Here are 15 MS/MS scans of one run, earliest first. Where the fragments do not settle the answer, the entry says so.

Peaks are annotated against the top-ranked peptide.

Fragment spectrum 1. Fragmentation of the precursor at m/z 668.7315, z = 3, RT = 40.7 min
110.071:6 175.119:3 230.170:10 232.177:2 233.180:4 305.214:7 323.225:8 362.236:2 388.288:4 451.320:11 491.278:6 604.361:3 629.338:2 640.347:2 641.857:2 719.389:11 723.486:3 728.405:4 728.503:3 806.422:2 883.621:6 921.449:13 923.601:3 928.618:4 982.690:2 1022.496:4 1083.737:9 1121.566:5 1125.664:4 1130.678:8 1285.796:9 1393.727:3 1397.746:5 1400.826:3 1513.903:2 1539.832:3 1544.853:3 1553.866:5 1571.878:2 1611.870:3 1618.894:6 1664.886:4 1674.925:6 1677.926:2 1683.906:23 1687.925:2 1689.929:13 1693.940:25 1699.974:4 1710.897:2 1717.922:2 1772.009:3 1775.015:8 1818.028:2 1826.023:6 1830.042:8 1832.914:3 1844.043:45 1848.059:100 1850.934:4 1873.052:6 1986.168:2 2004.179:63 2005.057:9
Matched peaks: [(451.320, "y1"), (883.621, "y2"), (982.690, "y3"), (1083.737, "y4"), (1285.796, "y6"), (1400.826, "y7"), (1513.903, "y8"), (362.236, "b1"), (491.278, "b2"), (604.361, "b3"), (719.389, "b4"), (806.422, "b5"), (921.449, "b6"), (1022.496, "b7"), (1121.566, "b8"), (1553.866, "b9"), (2004.179, "prec"), (305.214, "intact tag")]
Matches: {"[+304.2071]-GEIDSDTVK[+304.2071]K[+304.2071]": "99%"}
Mods: a TMTpro tag on the N-terminus, a TMTpro tag on K9 and a TMTpro tag on K10
Molecular formula: C69[13C]21H153N15[15N]6O28
Protein: ATP-dependent 6-phosphofructokinase, platelet type (Pfkp, P47860)
Taxon: Rattus norvegicus
Observed mass: 2003.173 Da

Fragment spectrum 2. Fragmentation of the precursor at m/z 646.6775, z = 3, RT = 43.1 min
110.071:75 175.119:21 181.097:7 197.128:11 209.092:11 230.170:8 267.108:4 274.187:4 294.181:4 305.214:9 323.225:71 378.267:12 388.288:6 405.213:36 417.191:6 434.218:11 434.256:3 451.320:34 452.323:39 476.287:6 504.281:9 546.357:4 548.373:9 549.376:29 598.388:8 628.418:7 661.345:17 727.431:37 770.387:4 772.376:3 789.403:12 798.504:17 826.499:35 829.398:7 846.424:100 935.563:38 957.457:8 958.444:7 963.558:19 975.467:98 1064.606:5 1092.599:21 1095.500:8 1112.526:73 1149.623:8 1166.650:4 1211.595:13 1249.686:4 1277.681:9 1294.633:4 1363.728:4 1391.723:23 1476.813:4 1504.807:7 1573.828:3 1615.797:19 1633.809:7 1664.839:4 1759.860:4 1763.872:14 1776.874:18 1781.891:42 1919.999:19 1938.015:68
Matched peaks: [(175.119, "y1"), (274.187, "y2"), (434.218, "y3"), (661.345, "y5"), (789.403, "y6"), (846.424, "y7"), (975.467, "y8"), (1112.526, "y9"), (1211.595, "y10"), (727.431, "b4"), (826.499, "b5"), (963.558, "b6"), (1092.599, "b7"), (1149.623, "b8"), (1277.681, "b9"), (1391.723, "b10"), (1504.807, "b11"), (1664.839, "b12"), (417.191, "y3-17"), (772.376, "y6-17"), (829.398, "y7-17"), (957.457, "y8-18"), (958.444, "y8-17"), (1095.500, "y9-17"), (1294.633, "y11-18"), (598.388, "a3"), (798.504, "a5"), (935.563, "a6"), (1064.606, "a7"), (1249.686, "a9"), (1363.728, "a10"), (1476.813, "a11"), (1938.015, "prec"), (267.108, "int HE"), (110.071, "immonium H"), (305.214, "intact tag")]
Matches: {"[+304.2071]-Q[-17.0265]PITVHEGQNIC[+57.0215]VR": "70%"}
Observed mass: 1937.011 Da

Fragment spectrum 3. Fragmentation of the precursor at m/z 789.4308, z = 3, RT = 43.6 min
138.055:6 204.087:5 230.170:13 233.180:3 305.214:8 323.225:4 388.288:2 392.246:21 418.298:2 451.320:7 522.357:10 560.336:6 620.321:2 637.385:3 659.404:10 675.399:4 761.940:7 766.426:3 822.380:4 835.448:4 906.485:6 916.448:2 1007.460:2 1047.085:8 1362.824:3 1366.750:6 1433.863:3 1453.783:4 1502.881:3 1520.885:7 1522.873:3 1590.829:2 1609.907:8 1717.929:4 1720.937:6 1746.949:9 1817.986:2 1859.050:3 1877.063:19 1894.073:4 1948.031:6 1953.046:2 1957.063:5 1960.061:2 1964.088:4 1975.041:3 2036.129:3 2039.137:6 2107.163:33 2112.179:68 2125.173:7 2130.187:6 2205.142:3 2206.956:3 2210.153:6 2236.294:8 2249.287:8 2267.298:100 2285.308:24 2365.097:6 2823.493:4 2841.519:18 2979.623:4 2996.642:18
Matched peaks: [(451.320, "y1"), (522.357, "y2"), (637.385, "y3"), (766.426, "y4"), (1975.041, "y13"), (392.246, "b1"), (560.336, "b3"), (659.404, "b4"), (1362.824, "b8"), (1433.863, "b9"), (835.448, "y5-98"), (906.485, "y6-98"), (1522.873, "y9-98"), (761.940, "y9-98^2"), (1609.907, "y10-98"), (1877.063, "y13-98"), (1502.881, "b10-98"), (1746.949, "b12-98"), (1817.986, "b13-98"), (305.214, "intact tag")]
Matches: {"[+304.2071]-SPAVSPSK[+304.2071]AS[+79.9663]EDAK[+304.2071]": "99%"}
Mods: a TMTpro tag on the N-terminus, a TMTpro tag on K8, phosphorylation on S10 and a TMTpro tag on K14
Molecular formula: C81[13C]21H172N19[15N]6O35P
Protein: Beta-adducin (Add2, Q05764)
Taxon: Rattus norvegicus
Observed mass: 2365.271 Da

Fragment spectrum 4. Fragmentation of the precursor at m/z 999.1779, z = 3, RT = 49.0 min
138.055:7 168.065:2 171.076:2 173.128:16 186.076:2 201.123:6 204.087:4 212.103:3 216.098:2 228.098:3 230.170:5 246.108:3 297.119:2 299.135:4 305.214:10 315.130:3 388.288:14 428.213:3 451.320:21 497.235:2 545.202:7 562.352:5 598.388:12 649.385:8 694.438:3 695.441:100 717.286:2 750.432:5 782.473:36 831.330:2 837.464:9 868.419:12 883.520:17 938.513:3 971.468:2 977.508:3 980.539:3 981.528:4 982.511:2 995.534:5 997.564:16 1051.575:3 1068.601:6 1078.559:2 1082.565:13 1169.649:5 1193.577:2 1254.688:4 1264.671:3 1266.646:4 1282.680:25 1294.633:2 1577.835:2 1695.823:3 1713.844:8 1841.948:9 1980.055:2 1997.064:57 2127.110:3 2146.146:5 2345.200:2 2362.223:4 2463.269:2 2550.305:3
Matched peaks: [(451.320, "y1"), (598.388, "y2"), (695.441, "y3"), (782.473, "y4"), (883.520, "y5"), (997.564, "y6"), (1068.601, "y7"), (1169.649, "y8"), (1713.844, "y13"), (2146.146, "y14"), (2362.223, "y16"), (2463.269, "y17"), (2550.305, "y18"), (201.123, "b2"), (1282.680, "b10"), (980.539, "y6-17"), (1051.575, "y7-17"), (1695.823, "y13-18"), (2345.200, "y16-17"), (428.213, "b5-18"), (1264.671, "b10-18"), (173.128, "a2"), (1254.688, "a10"), (212.103, "int PN"), (216.098, "int NT"), (228.098, "int SGT-18"), (246.108, "int SGT"), (299.135, "int PNS"), (545.202, "int PNSMD"), (562.352, "int EK[+304.2071]"), (649.385, "int SEK[+304.2071]"), (750.432, "int TSEK[+304.2071]"), (305.214, "intact tag")]
Matches: {"SISGTSTSEK[+304.2071]PNSMDTANTSPFK[+304.2071]": "99%"}
Mods: a TMTpro tag on K10 and a TMTpro tag on K23
Molecular formula: C114[13C]14H209N29[15N]4O46S
Protein: RAS protein activator like 2 (Rasal2, A0A8I6ABU3)
Taxon: Rattus norvegicus
Observed mass: 2994.512 Da

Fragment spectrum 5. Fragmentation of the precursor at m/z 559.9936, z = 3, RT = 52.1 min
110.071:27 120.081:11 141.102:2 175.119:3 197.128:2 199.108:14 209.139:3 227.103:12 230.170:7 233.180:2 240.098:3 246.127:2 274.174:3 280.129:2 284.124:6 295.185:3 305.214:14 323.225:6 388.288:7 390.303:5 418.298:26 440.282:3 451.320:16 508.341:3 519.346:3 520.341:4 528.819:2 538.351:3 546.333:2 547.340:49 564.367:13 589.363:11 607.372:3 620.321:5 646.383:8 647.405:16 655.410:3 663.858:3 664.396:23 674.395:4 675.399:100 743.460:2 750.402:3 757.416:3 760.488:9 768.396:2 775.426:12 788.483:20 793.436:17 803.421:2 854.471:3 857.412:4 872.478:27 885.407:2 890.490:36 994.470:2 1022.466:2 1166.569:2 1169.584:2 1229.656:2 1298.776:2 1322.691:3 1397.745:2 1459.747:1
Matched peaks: [(451.320, "y1"), (538.351, "y2"), (607.372, "y3"), (664.396, "y4"), (793.436, "y5"), (890.490, "y6"), (418.298, "b1"), (547.340, "b2"), (675.399, "b3"), (788.483, "b4"), (520.341, "y2-18"), (589.363, "y3-18"), (295.185, "y3-18^2"), (646.383, "y4-18"), (775.426, "y5-18"), (872.478, "y6-18"), (390.303, "a1"), (519.346, "a2"), (647.405, "a3"), (760.488, "a4"), (199.108, "int PE-28"), (227.103, "int PE"), (284.124, "int PEG"), (305.214, "intact tag")]
Matches: {"[+304.2071]-LEQIPEGS[-18.0106]SK[+304.2071]": "65%", "[+304.2071]-LEQIPEGSS[-18.0106]K[+304.2071]": "25%"}
Protein: Microtubule-associated protein (Map4, A0A8I5ZRQ1)
Taxon: Rattus norvegicus
Observed mass: 1676.959 Da

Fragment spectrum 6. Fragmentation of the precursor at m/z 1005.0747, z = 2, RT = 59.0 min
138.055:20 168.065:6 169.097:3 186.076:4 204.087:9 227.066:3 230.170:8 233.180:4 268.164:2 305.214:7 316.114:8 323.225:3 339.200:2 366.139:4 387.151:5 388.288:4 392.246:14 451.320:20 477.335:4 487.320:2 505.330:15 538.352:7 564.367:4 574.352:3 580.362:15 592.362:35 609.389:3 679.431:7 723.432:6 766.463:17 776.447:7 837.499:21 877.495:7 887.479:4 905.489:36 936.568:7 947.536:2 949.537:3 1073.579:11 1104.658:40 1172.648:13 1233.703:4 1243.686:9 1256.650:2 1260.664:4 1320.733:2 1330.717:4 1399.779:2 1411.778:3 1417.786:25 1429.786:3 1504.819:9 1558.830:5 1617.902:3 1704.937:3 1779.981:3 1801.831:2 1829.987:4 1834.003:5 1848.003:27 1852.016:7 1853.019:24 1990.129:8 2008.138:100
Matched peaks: [(451.320, "y1"), (580.362, "y2"), (679.431, "y3"), (766.463, "y4"), (837.499, "y5"), (936.568, "y6"), (1104.658, "y8"), (1233.703, "y9"), (1320.733, "y10"), (1417.786, "y11"), (1504.819, "y12"), (1617.902, "y13"), (392.246, "b1"), (505.330, "b2"), (592.362, "b3"), (776.447, "b5"), (905.489, "b6"), (1073.579, "b8"), (1172.648, "b9"), (1243.686, "b10"), (1330.717, "b11"), (1429.786, "b12"), (1558.830, "b13"), (1399.779, "y11-18"), (487.320, "b2-18"), (574.352, "b3-18"), (887.479, "b6-18"), (1411.778, "b12-18"), (477.335, "a2"), (564.367, "a3"), (877.495, "a6"), (169.097, "int PA"), (268.164, "int PAV"), (339.200, "int PAVA"), (305.214, "intact tag")]
Matches: {"[+304.2071]-SLSPSEPAVASVEK[+304.2071]": "99%"}
Mods: a TMTpro tag on the N-terminus and a TMTpro tag on K14
Molecular formula: C76[13C]14H151N17[15N]4O29
Protein: Reticulon-3 (Rtn3, Q6RJR6)
Taxon: Rattus norvegicus
Observed mass: 2008.135 Da

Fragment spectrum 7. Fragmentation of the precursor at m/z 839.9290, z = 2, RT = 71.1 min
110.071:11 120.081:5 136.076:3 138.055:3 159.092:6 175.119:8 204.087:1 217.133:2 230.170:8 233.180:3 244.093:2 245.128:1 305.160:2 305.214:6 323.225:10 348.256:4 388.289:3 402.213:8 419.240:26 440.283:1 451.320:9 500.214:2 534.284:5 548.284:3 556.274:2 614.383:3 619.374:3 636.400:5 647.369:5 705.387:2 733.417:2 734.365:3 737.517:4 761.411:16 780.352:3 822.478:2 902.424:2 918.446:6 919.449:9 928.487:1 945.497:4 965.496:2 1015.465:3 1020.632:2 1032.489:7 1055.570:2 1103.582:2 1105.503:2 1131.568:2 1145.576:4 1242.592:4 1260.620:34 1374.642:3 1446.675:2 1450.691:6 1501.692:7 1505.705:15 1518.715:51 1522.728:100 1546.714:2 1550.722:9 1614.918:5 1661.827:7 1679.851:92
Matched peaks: [(175.119, "y1"), (419.240, "y3"), (548.284, "y4"), (734.365, "y5"), (918.446, "y7"), (1032.489, "y8"), (1145.576, "y9"), (534.284, "b2"), (647.369, "b3"), (761.411, "b4"), (945.497, "b6"), (1131.568, "b7"), (1260.620, "b8"), (305.160, "y2-17"), (402.213, "y3-17"), (1015.465, "y8-17"), (619.374, "a3"), (733.417, "a4"), (1103.582, "a7"), (500.214, "int PSWE"), (120.081, "immonium F"), (159.092, "immonium W"), (305.214, "intact tag")]
Matches: {"[+304.2071]-NN[+0.9840]LNPSWEPFR": "55%", "[+304.2071]-N[+0.9840]NLNPSWEPFR": "45%"}
Protein: Copine-6 (Cpne6, A6KH05)
Taxon: Rattus norvegicus
Observed mass: 1677.843 Da

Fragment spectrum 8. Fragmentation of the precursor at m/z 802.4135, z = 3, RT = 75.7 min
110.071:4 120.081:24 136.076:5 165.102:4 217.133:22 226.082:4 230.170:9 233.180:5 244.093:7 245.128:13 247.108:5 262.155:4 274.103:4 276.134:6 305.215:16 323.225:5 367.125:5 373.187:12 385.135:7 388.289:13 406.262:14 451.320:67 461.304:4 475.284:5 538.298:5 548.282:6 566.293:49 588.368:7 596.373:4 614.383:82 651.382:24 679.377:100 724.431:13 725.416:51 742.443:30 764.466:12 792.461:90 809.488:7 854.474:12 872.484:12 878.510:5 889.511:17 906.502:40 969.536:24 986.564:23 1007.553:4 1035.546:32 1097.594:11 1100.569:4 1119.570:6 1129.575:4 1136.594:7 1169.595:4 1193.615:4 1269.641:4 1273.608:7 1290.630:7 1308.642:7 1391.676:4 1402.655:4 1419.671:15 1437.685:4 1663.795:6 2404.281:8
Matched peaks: [(451.320, "y1"), (614.383, "y2"), (742.443, "y3"), (889.511, "y4"), (986.564, "y5"), (1097.594, "y6"), (1269.641, "y8"), (406.262, "b1"), (566.293, "b2"), (679.377, "b3"), (792.461, "b4"), (906.502, "b5"), (1035.546, "b6"), (1136.594, "b7"), (1193.615, "b8"), (1308.642, "b9"), (1419.671, "b10"), (1663.795, "b12"), (596.373, "y2-18"), (724.431, "y3-18"), (725.416, "y3-17"), (872.484, "y4-17"), (969.536, "y5-17"), (548.282, "b2-18"), (1119.570, "b7-17"), (1290.630, "b9-18"), (1402.655, "b10-17"), (538.298, "a2"), (651.382, "a3"), (764.466, "a4"), (878.510, "a5"), (1007.553, "a6"), (1391.676, "a10"), (217.133, "int PF-28"), (226.082, "int NE-18"), (244.093, "int NE"), (245.128, "int PF"), (274.103, "int TGD"), (276.134, "int FQ"), (373.187, "int PFQ"), (385.135, "int TGDE[-18.0106]"), (120.081, "immonium F"), (136.076, "immonium Y"), (305.215, "intact tag")]
Matches: {"[+304.2071]-TC[+57.0215]LLNETGDE[-18.0106]PFQYK[+304.2071]": "60%", "[+304.2071]-TC[+57.0215]LLNETGD[-18.0106]EPFQYK[+304.2071]": "30%"}
Protein: Glutamine synthetase (Glul, P09606)
Taxon: Rattus norvegicus
Observed mass: 2404.219 Da

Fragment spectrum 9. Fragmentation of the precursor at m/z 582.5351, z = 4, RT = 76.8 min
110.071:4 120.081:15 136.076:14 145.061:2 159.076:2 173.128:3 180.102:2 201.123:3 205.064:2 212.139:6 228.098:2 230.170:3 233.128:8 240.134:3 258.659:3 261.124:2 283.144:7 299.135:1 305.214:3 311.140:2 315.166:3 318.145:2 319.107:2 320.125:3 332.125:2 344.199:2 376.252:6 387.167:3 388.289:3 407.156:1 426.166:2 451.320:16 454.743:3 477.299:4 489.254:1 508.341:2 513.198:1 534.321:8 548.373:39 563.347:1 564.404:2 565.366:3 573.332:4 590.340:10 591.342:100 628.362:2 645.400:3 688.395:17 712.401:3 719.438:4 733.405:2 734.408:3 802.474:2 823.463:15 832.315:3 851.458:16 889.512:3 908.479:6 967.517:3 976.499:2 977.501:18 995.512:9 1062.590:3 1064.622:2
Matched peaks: [(451.320, "y1"), (548.373, "y2"), (719.438, "y4"), (311.140, "b2"), (426.166, "b3"), (513.198, "b4"), (832.315, "b7"), (802.474, "y5-64"), (283.144, "a2"), (319.107, "int M[+15.9949]GN"), (320.125, "int FGD"), (407.156, "int DSFG"), (120.081, "immonium F"), (136.076, "immonium Y"), (305.214, "intact tag")]
Matches: {"YFDSFGDLSSASAIM[+15.9949]GNPK[+304.2071]": "90%"}
Mods: oxidation on M15 and a TMTpro tag on K19
Molecular formula: C97[13C]7H156N22[15N]2O34S
Observed mass: 2326.111 Da

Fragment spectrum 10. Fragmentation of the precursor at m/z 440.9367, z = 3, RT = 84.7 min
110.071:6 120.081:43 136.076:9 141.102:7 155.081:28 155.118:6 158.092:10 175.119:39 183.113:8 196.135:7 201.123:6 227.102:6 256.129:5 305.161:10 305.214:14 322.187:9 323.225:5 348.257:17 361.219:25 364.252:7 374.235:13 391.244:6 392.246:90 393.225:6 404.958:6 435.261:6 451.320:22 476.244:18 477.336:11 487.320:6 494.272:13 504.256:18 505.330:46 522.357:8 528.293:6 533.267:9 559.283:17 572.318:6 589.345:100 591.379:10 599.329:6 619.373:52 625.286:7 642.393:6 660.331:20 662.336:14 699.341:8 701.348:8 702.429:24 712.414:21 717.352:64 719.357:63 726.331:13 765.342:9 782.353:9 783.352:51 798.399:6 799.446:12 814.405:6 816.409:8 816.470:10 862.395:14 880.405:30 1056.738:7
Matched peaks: [(175.119, "y1"), (322.187, "y2"), (393.225, "y3"), (589.345, "y5"), (702.429, "y6"), (816.470, "y7"), (392.246, "b1"), (505.330, "b2"), (619.373, "b3"), (158.092, "y1-17"), (305.161, "y2-17"), (572.318, "y5-17"), (799.446, "y7-17"), (487.320, "b2-18"), (364.252, "a1"), (477.336, "a2"), (591.379, "a3"), (435.261, "prec-17^3"), (155.081, "int T[-18.0106]A"), (120.081, "immonium F"), (305.214, "intact tag")]
Matches: {"[+304.2071]-SLNILT[-18.0106]AFR": "35%"}
Observed mass: 1319.788 Da

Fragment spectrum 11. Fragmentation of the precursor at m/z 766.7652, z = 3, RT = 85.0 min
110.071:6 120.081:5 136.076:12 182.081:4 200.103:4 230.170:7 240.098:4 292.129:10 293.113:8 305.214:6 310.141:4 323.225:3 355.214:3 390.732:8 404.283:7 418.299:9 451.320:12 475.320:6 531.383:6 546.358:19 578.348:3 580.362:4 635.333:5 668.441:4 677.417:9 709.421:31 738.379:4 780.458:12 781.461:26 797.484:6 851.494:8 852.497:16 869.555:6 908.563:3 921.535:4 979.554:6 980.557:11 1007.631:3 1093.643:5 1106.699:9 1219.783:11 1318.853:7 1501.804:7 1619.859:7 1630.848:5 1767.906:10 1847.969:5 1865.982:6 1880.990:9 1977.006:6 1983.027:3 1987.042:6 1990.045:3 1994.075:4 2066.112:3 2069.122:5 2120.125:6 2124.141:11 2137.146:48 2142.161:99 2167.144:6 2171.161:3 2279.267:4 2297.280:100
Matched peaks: [(451.320, "y1"), (580.362, "y2"), (1501.804, "y10"), (1630.848, "y11"), (1767.906, "y12"), (1880.990, "y13"), (418.299, "b1"), (531.383, "b2"), (668.441, "b3"), (797.484, "b4"), (1619.859, "b11"), (1847.969, "b13"), (110.071, "immonium H"), (305.214, "intact tag")]
Matches: {"[+304.2071]-LLHEVQELTTEVEK[+304.2071] with a sodium ion in place of a proton (+21.982 Da); the site is not settled": "40%"}
Observed mass: 2297.274 Da

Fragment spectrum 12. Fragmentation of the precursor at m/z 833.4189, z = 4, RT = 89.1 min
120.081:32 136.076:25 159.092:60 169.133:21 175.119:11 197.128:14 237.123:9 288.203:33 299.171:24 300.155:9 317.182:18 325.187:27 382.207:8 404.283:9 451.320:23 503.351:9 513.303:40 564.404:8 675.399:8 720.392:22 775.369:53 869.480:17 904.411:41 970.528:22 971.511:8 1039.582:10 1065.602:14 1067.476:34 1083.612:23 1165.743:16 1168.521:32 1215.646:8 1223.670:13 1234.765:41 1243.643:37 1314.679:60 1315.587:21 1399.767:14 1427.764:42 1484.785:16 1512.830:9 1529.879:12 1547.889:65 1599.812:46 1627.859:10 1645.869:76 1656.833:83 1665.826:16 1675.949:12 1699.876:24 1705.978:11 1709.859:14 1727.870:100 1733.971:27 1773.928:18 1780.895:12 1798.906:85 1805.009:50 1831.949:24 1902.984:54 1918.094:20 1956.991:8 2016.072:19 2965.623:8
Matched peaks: [(175.119, "y1"), (288.203, "y2"), (775.369, "y7"), (904.411, "y8"), (1067.476, "y9"), (1168.521, "y10"), (1315.587, "y11"), (404.283, "b1"), (503.351, "b2"), (1165.743, "b5"), (1645.869, "b9"), (1831.949, "b10"), (1902.984, "b11"), (2016.072, "b12"), (1234.765, "b6-98"), (1512.830, "b8-18"), (1547.889, "b9-98"), (1627.859, "b9-18"), (1733.971, "b10-98"), (1805.009, "b11-98"), (1918.094, "b12-98"), (1083.612, "b14-98^2"), (1665.826, "prec^2"), (120.081, "immonium F"), (136.076, "immonium Y"), (159.092, "immonium W")]
Matches: {"[+304.2071]-VVTEK[+304.2071]S[+79.9663]PTDWALFTYEGNSNDIR": "95%"}
Mods: a TMTpro tag on the N-terminus, a TMTpro tag on K5 and phosphorylation on S6
Molecular formula: C133[13C]14H227N32[15N]4O49P
Protein: Drebrin-like protein (Dbnl, Q9JHL4)
Taxon: Rattus norvegicus
Observed mass: 3329.646 Da

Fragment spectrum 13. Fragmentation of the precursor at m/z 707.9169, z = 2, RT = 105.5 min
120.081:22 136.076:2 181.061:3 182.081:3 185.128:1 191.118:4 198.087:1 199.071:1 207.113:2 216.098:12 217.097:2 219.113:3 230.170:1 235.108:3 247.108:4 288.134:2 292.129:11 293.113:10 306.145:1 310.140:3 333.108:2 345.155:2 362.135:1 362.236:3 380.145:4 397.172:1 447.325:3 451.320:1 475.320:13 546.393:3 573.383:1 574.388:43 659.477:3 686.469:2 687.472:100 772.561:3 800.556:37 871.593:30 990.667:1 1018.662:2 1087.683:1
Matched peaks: [(182.081, "y1"), (310.140, "y2"), (397.172, "y3"), (362.236, "b1"), (475.320, "b2"), (574.388, "b3"), (687.472, "b4"), (800.556, "b5"), (871.593, "b6"), (1018.662, "b7"), (292.129, "y2-18"), (293.113, "y2-17"), (380.145, "y3-17"), (1087.683, "b8-18"), (447.325, "a2"), (546.393, "a3"), (659.477, "a4"), (772.561, "a5"), (990.667, "a7"), (185.128, "int IA"), (191.118, "int AF-28"), (198.087, "int SQ-18"), (207.113, "int FS-28"), (216.098, "int SQ"), (217.097, "int FS-18"), (219.113, "int AF"), (235.108, "int FS"), (288.134, "int AFS-18"), (306.145, "int AFS"), (120.081, "immonium F"), (136.076, "immonium Y")]
Matches: {"[+304.2071]-GLVLIAFSQY": "99%"}
Mods: a TMTpro tag on the N-terminus
Molecular formula: C62[13C]7H108N12[15N]2O17
Observed mass: 1413.819 Da

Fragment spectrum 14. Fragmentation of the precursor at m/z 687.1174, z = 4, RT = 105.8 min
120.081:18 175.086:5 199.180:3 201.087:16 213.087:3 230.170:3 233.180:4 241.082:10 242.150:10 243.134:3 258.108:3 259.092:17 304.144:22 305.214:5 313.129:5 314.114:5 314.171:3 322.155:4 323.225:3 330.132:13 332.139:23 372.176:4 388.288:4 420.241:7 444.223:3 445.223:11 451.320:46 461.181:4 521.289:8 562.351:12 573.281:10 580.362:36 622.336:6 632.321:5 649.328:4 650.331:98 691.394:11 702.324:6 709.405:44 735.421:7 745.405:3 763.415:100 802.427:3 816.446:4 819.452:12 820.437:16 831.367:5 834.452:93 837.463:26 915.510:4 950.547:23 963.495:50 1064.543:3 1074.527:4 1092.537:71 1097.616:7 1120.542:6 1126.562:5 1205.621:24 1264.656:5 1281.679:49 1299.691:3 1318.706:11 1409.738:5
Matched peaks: [(451.320, "y1"), (580.362, "y2"), (709.405, "y3"), (837.463, "y4"), (950.547, "y5"), (1097.616, "y6"), (1299.691, "y7"), (420.241, "b1"), (521.289, "b2"), (650.331, "b3"), (763.415, "b4"), (834.452, "b5"), (963.495, "b6"), (1092.537, "b7"), (1205.621, "b8"), (1318.706, "b9"), (562.351, "y2-18"), (691.394, "y3-18"), (819.452, "y4-18"), (820.437, "y4-17"), (1281.679, "y7-18"), (1409.738, "y8-18"), (632.321, "b3-18"), (745.405, "b4-18"), (816.446, "b5-18"), (1074.527, "b7-18"), (622.336, "a3"), (735.421, "a4"), (1064.543, "a7"), (201.087, "int AE"), (241.082, "int EE-18"), (242.150, "int LQ"), (243.134, "int EL"), (258.108, "int QE"), (259.092, "int EE"), (314.171, "int ELA"), (372.176, "int EEL"), (444.223, "int LQW[+15.9949]"), (120.081, "immonium F"), (305.214, "intact tag")]
Matches: {"[+304.2071]-DTELAEELLQW[+15.9949]FLQEEK[+304.2071]": "90%"}
Mods: a TMTpro tag on the N-terminus, oxidation on W11 and a TMTpro tag on K17
Molecular formula: C112[13C]14H195N23[15N]4O40
Protein: Clathrin heavy chain 1 (Cltc, P11442)
Taxon: Rattus norvegicus
Observed mass: 2744.440 Da

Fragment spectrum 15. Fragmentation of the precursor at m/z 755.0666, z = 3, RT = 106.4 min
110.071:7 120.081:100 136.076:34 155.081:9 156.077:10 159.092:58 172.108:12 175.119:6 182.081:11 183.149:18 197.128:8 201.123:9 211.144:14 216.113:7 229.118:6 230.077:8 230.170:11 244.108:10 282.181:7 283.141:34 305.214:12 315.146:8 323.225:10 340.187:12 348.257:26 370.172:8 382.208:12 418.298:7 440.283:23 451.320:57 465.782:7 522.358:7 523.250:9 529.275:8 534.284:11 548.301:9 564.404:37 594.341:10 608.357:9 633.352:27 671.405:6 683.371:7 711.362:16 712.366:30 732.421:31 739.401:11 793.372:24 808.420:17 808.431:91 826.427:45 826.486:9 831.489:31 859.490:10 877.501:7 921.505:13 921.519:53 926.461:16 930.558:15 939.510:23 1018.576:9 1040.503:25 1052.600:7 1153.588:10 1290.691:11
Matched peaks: [(182.081, "y1"), (793.372, "y8"), (608.357, "b3"), (739.401, "b4"), (826.427, "b5"), (939.510, "b6"), (1052.600, "b7"), (808.420, "b5-18"), (921.505, "b6-18"), (120.081, "immonium F"), (136.076, "immonium Y"), (305.214, "intact tag")]
Matches: {"[+304.2071]-TTTMSILTGLFPPTSGTAY": "90%"}
Mods: a TMTpro tag on the N-terminus
Molecular formula: C96[13C]7H164N20[15N]2O32S
Protein: P-type phospholipid transporter (Abca1, A0A8I5ZLK5)
Taxon: Rattus norvegicus
Observed mass: 2262.178 Da

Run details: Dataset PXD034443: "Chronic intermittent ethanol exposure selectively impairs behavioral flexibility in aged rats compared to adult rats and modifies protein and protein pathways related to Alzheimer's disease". The sample originates from Rattus norvegicus. Recorded for this sample: material: hippocampus; time: young adult (8 weeks old at start); tmt mix: ethanol gavage and water gavage rats; fraction: 23. The proteins had been digested by trypsin. Analysis was carried out on Q Exactive HF.